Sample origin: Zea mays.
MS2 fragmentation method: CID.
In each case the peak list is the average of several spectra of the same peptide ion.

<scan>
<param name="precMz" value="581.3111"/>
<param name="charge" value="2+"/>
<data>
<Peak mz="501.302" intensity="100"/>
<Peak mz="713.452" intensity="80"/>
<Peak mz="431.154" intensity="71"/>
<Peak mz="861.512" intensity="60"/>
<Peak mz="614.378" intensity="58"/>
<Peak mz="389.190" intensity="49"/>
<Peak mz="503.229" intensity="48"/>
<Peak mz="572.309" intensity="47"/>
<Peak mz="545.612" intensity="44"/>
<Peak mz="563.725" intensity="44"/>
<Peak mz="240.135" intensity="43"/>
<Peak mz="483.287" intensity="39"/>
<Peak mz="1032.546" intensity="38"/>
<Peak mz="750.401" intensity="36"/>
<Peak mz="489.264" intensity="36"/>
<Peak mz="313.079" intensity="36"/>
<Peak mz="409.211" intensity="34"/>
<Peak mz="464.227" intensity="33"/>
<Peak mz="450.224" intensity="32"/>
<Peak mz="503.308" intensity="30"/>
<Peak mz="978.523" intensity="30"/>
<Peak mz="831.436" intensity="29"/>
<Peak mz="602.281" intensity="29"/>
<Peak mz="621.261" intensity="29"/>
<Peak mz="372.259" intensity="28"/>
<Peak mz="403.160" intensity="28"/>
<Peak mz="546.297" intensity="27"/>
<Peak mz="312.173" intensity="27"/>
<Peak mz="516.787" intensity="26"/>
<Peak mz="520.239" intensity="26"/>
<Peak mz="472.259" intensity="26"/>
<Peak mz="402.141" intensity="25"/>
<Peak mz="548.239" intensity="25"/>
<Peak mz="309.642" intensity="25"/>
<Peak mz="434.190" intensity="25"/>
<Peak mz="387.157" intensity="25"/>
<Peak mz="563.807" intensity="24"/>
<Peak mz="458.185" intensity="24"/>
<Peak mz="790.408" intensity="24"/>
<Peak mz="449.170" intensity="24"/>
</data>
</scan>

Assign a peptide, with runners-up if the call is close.
EGDFVIEKPK (high, 99%)

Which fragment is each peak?
y3+ 372.26 | b4-H2O+ 431.15 | b4+ 449.17 | y4-H2O+ 483.29 | internal-FVIE 489.26 | y4+ 501.30 | y9++ 516.79 | a5+ 520.24 | b5+ 548.24 | precursor-H2O++ 572.31 | y5+ 614.38 | y6+ 713.45 | y9+ 1032.55

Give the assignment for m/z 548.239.
m/z 548.239 represents b5+, namely the first 5 residues (EGDFV), charge 1+.

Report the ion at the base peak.
mz=501.302; ion=y4+; description=the last 4 residues (EKPK), charge 1+

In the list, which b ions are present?
b4 and b5.

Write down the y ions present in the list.
y3, y4, y5, y6 and y9.